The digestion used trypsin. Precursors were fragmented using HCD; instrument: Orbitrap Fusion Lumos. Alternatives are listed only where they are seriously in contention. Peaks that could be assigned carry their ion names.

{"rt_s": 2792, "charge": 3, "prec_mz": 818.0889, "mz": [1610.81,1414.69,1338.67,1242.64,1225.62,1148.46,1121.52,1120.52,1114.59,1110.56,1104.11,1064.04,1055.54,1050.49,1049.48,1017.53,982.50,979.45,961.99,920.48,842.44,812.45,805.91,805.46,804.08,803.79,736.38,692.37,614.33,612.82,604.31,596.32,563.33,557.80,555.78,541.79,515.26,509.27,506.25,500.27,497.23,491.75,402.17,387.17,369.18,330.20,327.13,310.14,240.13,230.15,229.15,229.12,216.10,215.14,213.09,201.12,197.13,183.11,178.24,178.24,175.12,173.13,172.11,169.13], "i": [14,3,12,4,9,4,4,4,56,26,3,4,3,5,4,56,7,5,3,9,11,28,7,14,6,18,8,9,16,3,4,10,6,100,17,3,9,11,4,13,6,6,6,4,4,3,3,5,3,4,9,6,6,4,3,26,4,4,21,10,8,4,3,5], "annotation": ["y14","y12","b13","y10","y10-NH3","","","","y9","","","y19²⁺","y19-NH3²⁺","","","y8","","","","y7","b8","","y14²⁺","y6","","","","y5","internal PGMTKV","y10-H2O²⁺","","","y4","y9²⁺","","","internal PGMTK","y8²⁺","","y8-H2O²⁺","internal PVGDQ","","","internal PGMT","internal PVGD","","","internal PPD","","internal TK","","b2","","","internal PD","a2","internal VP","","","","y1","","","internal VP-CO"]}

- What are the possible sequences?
  DLPGMTKVPVGDQPPDIEFQIR (confidence 0.99)